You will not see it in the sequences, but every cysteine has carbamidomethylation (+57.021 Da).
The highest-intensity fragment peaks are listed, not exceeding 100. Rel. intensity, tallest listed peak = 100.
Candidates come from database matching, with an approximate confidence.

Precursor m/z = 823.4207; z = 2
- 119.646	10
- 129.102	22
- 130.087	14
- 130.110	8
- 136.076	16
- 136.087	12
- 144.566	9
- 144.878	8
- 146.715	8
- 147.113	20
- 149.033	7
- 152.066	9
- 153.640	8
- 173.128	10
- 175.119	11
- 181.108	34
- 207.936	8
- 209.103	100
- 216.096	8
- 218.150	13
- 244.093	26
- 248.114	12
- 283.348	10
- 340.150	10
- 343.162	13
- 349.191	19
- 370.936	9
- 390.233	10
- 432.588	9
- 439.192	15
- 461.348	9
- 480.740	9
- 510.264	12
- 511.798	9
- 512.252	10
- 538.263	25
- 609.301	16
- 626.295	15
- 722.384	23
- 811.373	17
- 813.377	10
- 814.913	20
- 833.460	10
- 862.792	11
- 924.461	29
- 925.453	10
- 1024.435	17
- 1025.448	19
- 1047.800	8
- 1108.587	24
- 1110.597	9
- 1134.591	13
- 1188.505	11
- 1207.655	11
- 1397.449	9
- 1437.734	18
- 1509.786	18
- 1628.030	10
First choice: HATEVAILNANYMAK
Certainty: confident
Modified residues: none; Chemical formula: C72H116N20O22S; Intensity explained: 56%; Species: Dicentrarchus labrax; Neutral mass: 1644.827 Da; Stretches of unproven order: H1-A2, T3-E4, N9-A10
Assignments: 129.10 [y(1)-18], 130.09 [y(1)-17], 136.08 [immonium Y], 147.11 [y(1)], 181.11 [a(2)], 209.10 [b(2)], 218.15 [y(2)], 349.19 [y(3)], 439.19 [b(4)], 510.26 [a(5)], 512.25 [y(4)], 538.26 [b(5)], 609.30 [b(6)], 626.30 [y(5)], 722.38 [b(7)], 811.37 [y(7)], 814.91 [prec-17^2+], 924.46 [y(8)], 1108.59 [y(10)], 1134.59 [b(11)], 1207.66 [y(11)], 1437.73 [y(13)]

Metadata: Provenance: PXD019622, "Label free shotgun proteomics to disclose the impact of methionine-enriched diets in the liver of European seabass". The analysed material came from Dicentrarchus labrax. Sample details: material: liver; time: 85 days of feeding. The peptides result from digestion with trypsin. Run on Q Exactive.